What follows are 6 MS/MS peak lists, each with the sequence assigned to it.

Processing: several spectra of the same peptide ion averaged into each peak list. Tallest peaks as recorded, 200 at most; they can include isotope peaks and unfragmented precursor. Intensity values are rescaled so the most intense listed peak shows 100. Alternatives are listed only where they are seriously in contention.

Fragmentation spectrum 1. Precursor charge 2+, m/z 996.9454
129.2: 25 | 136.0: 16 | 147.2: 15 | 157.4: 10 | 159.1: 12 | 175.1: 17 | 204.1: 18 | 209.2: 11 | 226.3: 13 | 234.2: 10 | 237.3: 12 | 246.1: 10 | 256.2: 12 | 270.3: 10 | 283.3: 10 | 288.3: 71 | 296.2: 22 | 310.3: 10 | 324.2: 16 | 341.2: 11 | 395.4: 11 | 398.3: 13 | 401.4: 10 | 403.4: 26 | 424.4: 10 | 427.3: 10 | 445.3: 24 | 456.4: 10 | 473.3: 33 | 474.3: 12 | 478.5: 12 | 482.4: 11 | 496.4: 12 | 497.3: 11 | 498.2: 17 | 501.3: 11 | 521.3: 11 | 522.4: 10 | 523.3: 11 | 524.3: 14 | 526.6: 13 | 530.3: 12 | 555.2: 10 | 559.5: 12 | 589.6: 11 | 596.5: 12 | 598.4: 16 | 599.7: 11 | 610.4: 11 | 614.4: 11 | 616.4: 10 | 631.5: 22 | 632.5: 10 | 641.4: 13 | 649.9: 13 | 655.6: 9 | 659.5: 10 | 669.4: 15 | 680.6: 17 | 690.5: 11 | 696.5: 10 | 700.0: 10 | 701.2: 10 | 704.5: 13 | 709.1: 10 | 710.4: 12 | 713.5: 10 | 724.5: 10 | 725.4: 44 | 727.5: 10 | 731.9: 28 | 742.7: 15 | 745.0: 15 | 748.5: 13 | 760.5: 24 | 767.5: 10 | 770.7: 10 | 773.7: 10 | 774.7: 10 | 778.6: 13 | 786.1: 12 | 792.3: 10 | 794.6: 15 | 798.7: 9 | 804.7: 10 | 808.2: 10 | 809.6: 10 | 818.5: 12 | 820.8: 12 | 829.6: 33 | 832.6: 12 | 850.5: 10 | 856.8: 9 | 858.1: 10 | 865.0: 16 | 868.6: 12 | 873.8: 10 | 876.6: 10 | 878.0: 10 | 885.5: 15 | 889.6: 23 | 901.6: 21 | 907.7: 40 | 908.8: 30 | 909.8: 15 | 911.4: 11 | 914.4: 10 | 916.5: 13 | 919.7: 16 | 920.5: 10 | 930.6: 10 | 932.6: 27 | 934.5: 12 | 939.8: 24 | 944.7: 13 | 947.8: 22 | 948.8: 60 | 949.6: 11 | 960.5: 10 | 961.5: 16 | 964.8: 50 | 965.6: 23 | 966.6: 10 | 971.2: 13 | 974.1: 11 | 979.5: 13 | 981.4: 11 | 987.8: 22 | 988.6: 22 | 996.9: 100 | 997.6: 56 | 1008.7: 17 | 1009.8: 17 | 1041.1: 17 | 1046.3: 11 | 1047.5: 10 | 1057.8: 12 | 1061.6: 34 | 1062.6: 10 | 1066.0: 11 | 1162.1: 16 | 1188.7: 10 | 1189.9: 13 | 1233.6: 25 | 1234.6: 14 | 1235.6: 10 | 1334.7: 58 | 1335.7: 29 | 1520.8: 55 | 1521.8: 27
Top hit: YTAHWTGDNAATWDDLR - 99%
Modified residues: none
Formula: C88H121N25O29
Calculated mass: 1991.8762 Da
Residues the ladder does not order: Y1-T2, G7-D8, N9-A10, A11-T12, W13-D14
Assigned peaks: 288.3 y2, 1334.7 y12, 1520.8 y13, 1061.6 y9, 473.3 b4, 829.6 y14^2, 1335.7 y12 isotope, 1521.8 y13 isotope, 403.4 y3, 1233.6 y11, 760.5 b6, 987.8 prec-H2O^2, 175.1 y1, 865.0 y15^2, 1234.6 y11 isotope, 704.5 y5, 641.4 b5-H2O, 474.3 b4 isotope, 237.3 a2, 501.3 y4-NH3, 876.6 y7, 270.3 y2-H2O, 1062.6 y9 isotope

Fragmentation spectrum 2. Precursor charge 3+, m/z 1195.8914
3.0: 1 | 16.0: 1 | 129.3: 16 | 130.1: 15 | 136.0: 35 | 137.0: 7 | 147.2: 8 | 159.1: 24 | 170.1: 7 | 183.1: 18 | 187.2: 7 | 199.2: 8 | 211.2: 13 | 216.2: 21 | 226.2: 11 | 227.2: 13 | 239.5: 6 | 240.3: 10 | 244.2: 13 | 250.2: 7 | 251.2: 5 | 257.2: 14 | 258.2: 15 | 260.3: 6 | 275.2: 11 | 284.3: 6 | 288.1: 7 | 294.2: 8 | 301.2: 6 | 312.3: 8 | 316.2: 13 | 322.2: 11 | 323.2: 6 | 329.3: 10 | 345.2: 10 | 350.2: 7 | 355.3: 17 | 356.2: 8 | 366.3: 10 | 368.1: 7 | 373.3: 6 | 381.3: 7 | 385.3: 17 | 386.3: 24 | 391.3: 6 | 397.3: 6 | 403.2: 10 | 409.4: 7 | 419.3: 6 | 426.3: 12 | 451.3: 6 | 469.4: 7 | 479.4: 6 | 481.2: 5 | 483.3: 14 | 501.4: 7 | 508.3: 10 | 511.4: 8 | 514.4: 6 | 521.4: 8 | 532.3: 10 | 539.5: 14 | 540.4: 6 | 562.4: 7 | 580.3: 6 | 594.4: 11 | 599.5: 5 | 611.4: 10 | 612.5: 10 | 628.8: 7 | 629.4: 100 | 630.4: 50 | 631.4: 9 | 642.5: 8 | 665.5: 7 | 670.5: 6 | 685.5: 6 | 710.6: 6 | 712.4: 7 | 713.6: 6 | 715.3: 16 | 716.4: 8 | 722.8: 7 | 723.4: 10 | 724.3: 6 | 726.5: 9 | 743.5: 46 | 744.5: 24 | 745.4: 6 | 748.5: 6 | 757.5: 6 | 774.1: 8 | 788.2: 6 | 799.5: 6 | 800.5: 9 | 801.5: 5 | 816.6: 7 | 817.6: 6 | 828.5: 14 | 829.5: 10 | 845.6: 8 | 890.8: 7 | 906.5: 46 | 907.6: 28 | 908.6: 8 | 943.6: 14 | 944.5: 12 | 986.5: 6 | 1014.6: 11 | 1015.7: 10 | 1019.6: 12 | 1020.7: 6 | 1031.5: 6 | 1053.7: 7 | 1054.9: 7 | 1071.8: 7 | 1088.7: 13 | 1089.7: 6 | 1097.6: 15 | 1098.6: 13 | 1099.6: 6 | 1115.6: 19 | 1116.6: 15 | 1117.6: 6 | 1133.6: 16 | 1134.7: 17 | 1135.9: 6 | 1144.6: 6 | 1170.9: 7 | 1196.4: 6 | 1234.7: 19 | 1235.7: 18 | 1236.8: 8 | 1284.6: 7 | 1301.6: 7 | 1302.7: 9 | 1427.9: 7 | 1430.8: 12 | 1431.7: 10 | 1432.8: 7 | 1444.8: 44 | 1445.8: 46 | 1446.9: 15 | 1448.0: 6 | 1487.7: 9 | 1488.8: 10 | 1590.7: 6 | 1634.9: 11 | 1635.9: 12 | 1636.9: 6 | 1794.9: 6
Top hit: WYLDHLDATWEGFYTNEPLTNIYNPEQQK - 99%
Modified residues: none
Formula: C166H229N39O51
Calculated mass: 3584.6525 Da
Residues the ladder does not order: W1-Y2, L3-H5, Y14-E17, P18-L19
Assigned peaks: 629.4 y5, 630.4 y5 isotope, 906.5 y7, 1445.8 y12 isotope, 743.5 y6, 1444.8 y12, 136.0 Y immonium, 907.6 y7 isotope, 159.1 W immonium, 386.3 y3-NH3, 1234.7 y10, 1115.6 b9, 1235.7 y10 isotope, 385.3 y3-H2O, 1133.6 y9, 715.3 b5, 1097.6 b9-H2O, 258.2 y2-NH3, 943.6 b7, 828.5 b6, 257.2 y2-H2O, 1019.6 y8, 1430.8 b11, 1635.9 b13 isotope, 275.2 y2, 322.2 a2, 1634.9 b13, 1014.6 b8, 532.3 y4, 403.2 y3, 612.5 y5-NH3, 611.4 y5-H2O, 1431.7 b11 isotope, 1488.8 b12 isotope, 726.5 y6-NH3, 800.5 a6, 1487.7 b12, 147.2 y1, 716.4 b5 isotope, 1301.6 b10, 350.2 b2, 514.4 y4-H2O, 986.5 a8, 1020.7 y8 isotope

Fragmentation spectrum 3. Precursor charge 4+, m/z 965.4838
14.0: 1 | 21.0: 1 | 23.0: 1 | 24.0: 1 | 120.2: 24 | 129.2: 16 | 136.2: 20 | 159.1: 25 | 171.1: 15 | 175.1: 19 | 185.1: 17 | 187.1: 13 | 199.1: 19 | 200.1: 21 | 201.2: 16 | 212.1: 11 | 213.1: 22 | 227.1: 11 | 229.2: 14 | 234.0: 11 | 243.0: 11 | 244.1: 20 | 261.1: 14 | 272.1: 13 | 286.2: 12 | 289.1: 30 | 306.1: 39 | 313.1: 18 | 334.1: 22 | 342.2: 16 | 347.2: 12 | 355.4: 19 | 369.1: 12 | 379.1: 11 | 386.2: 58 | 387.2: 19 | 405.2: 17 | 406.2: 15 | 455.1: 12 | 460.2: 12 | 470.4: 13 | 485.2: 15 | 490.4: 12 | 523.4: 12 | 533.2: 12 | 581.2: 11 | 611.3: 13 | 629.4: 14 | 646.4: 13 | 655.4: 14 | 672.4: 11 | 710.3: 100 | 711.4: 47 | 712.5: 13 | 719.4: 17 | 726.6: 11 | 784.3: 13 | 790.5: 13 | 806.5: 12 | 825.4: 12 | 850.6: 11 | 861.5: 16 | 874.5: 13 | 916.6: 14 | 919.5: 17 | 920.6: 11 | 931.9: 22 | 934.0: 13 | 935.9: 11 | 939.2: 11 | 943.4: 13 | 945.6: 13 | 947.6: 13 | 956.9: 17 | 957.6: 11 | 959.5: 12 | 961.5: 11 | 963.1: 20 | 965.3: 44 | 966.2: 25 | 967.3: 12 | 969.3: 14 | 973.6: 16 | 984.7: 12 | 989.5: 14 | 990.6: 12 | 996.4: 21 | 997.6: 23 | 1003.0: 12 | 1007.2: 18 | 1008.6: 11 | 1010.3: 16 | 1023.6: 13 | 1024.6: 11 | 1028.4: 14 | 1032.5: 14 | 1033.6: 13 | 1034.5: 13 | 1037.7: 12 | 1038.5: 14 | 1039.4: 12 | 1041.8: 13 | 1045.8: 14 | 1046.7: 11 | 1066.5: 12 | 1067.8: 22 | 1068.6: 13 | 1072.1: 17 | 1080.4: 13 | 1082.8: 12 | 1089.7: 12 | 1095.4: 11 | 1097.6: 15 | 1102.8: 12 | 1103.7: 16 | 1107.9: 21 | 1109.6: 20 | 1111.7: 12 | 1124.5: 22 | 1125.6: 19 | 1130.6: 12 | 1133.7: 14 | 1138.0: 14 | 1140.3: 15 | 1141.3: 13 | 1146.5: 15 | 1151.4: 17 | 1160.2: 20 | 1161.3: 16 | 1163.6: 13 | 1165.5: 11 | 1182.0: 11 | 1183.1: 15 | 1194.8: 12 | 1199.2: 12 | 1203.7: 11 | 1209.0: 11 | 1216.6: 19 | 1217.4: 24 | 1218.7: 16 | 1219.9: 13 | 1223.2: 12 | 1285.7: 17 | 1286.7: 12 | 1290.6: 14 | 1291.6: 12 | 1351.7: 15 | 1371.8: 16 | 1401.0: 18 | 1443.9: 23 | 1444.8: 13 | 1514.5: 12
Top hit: WFAQLLDVSGPNVLNAMTHHIYNLGAGNDPQVPNR - 99%
Modified residues: none
Formula: C172H260N50O50S
Calculated mass: 3857.9060 Da
Residues the ladder does not order: W1-F2, L5-D7, S9-G10, P11-V13, N15-Y22, N23-L24, G25-A26, G27-N28, P30-Q31
Assigned peaks: 710.3 y6, 386.2 y3, 711.4 y6 isotope, 306.1 a2, 289.1 y2, 159.1 W immonium, 1443.9 y27^2, 334.1 b2, 1124.5 y11, 996.4 y9, 1160.2 y21^2, 175.1 y1, 1125.6 y11 isotope, 1216.6 y22^2, 405.2 b3, 973.6 b8, 1371.8 y25^2, 485.2 y4, 1351.7 y13, 874.5 b7, 272.1 y2-NH3, 533.2 b4, 825.4 y7, 369.1 y3-NH3

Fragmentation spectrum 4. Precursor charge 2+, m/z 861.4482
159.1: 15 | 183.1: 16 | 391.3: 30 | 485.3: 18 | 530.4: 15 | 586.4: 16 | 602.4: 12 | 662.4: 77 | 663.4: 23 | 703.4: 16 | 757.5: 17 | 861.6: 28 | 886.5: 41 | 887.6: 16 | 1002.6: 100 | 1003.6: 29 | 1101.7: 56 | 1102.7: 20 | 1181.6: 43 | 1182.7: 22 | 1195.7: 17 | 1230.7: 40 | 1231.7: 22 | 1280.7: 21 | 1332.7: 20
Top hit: YNLTEVVQIC[Carbamidomethyl]QQVK - 90%
Modified residues: carbamidomethylation on C10
Formula: C75H124N20O24S
Calculated mass: 1720.8818 Da
Residues the ladder does not order: Y1-L3, V7-I9, C10-K14
Assigned peaks: 1002.6 y8, 662.4 y5, 1101.7 y9, 886.5 y7-NH3, 1230.7 y10, 391.3 b3, 1003.6 y8 isotope, 663.4 y5 isotope, 1231.7 y10 isotope, 1102.7 y9 isotope, 485.3 y4-NH3, 757.5 y6-H2O, 703.4 b6-NH3, 887.6 y7-NH3 isotope

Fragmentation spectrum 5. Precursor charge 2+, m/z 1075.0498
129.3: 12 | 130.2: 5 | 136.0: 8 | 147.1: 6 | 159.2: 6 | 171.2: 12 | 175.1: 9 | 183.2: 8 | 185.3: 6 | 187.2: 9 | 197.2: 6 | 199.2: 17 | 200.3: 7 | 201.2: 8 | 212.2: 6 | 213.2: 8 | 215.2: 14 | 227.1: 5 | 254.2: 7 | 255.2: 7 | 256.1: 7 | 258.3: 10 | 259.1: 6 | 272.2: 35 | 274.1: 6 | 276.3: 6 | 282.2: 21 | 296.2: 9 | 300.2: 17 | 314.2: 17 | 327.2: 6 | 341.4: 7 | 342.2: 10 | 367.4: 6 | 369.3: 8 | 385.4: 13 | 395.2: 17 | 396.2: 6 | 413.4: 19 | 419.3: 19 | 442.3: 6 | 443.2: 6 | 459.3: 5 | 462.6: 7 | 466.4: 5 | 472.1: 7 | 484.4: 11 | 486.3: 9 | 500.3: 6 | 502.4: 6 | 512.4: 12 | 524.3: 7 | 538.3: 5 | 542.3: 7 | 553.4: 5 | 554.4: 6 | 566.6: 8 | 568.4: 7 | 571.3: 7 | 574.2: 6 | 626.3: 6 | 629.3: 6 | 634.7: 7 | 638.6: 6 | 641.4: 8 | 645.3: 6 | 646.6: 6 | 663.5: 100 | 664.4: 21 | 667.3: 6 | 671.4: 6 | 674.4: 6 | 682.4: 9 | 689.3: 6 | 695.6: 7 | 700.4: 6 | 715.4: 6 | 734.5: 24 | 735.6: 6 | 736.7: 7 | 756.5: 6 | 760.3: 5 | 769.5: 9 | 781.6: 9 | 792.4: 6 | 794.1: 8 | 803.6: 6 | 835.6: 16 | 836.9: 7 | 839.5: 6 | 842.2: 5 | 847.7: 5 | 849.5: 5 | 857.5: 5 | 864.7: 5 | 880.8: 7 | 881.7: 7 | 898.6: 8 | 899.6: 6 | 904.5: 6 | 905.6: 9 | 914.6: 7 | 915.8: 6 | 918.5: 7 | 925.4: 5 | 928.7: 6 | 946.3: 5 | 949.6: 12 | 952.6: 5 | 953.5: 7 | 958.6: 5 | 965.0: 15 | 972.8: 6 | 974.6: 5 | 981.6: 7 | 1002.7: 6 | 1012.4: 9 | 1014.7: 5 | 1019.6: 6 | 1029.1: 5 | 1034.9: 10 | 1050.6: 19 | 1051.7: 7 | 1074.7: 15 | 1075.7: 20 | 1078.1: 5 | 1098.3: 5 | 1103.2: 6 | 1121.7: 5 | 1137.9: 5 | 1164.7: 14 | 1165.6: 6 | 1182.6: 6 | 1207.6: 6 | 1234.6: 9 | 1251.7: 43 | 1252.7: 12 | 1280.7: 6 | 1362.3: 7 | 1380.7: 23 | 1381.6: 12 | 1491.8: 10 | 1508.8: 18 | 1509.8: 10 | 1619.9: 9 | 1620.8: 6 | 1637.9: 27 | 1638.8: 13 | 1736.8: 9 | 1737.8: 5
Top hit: VVTLVEQESNTNTAPFFPR - 99%
Modified residues: none
Formula: C96H149N25O31
Calculated mass: 2148.0851 Da
Residues the ladder does not order: P15-F16, F17-P18
Assigned peaks: 663.5 y5, 1251.7 y11, 272.2 y2 or a3, 1637.9 y14, 734.5 y6, 1380.7 y12, 664.4 y5 isotope, 282.2 b3-H2O, 1050.6 y9, 419.3 y3, 413.4 b4, 1508.8 y13, 199.2 b2, 300.2 b3, 395.2 b4-H2O, 835.6 y7, 1164.7 y10, 1638.8 y14 isotope, 385.4 a4, 1252.7 y11 isotope, 171.2 a2, 949.6 y8, 1381.6 y12 isotope, 512.4 b5, 484.4 a5, 1491.8 y13-NH3, 1509.8 y13 isotope, 769.5 b7, 1736.8 y15, 1619.9 y14-H2O, 1234.6 y11-NH3, 175.1 y1, 641.4 b6, 898.6 b8, 1051.7 y9 isotope, 255.2 y2-NH3, 254.2 y2-H2O, 1165.6 y10 isotope, 735.6 y6 isotope, 1182.6 b11-H2O, 1737.8 y15 isotope

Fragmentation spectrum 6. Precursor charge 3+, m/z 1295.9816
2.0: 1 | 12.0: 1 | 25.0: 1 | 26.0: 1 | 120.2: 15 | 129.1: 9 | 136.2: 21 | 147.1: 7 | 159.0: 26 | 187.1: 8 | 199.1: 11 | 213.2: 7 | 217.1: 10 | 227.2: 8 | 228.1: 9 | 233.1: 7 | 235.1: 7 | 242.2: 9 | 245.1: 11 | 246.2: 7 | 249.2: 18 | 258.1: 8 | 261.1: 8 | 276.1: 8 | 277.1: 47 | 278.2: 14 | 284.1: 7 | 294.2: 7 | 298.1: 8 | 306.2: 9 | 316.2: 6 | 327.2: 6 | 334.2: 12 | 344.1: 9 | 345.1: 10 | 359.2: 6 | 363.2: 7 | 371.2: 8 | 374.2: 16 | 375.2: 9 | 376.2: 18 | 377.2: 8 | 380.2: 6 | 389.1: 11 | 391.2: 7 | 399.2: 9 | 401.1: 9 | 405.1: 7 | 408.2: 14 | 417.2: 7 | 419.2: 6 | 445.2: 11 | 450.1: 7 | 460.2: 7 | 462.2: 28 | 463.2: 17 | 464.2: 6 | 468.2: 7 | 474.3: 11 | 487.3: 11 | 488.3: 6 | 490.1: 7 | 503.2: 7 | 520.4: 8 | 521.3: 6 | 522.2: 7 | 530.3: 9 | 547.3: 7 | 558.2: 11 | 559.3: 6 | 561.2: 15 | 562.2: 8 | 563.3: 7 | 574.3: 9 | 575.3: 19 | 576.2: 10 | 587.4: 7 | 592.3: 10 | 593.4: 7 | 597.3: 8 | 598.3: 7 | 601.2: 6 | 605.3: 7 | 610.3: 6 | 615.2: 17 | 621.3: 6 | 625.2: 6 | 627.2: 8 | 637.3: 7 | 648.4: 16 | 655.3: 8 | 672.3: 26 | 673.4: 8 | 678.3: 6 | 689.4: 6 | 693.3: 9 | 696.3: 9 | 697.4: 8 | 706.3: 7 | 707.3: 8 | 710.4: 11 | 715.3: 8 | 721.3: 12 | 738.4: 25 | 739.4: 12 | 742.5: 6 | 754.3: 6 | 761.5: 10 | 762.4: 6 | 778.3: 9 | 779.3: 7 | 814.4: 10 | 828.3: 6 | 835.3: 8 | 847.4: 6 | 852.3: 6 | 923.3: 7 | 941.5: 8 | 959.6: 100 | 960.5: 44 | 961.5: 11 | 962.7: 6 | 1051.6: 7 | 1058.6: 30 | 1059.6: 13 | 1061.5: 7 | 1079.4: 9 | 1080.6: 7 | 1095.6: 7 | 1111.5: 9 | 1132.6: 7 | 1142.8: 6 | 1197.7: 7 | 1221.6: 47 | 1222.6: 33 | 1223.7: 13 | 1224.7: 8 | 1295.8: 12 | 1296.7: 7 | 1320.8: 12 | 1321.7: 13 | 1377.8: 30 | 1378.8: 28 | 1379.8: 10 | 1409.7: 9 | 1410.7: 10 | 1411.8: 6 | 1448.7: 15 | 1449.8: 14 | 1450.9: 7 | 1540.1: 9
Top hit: WFQLYPEFLAN[Deamidated]PFYIAGESYAGVYVPTLSSEVVK - 99%
Modified residues: deamidation on N11
Formula: C189H265N37O52
Calculated mass: 3884.9229 Da
Residues the ladder does not order: W1-F2, E7-F8, L9-N11, P12-Y20, P26-T27
Assigned peaks: 959.6 y9, 1221.6 y11, 960.5 y9 isotope, 1222.6 y11 isotope, 1377.8 y13, 1058.6 y10, 462.2 b3, 1378.8 y13 isotope, 159.0 W immonium, 738.4 b5, 136.2 Y immonium, 575.3 b4, 648.4 y6, 1448.7 y14, 561.2 y5, 120.2 F immonium, 1449.8 y14 isotope, 1059.6 y10 isotope, 334.2 b2, 739.4 b5 isotope, 1320.8 y12, 721.3 b5-NH3, 445.2 b3-NH3, 558.2 b4-NH3, 474.3 y4, 761.5 y7, 345.1 y3, 1410.7 b11, 1111.5 b8, 228.1 y2-H2O, 306.2 a2, 941.5 y9-H2O, 835.3 b6, 147.1 y1, 327.2 y3-H2O, 316.2 b2-H2O, 762.4 y7 isotope, 689.4 y13^2, 1411.8 b11 isotope

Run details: Organism(s): Zea mays. The technique used to fragment the peptides was HCD. MS2 resolution: low (0.5 m/z tolerance).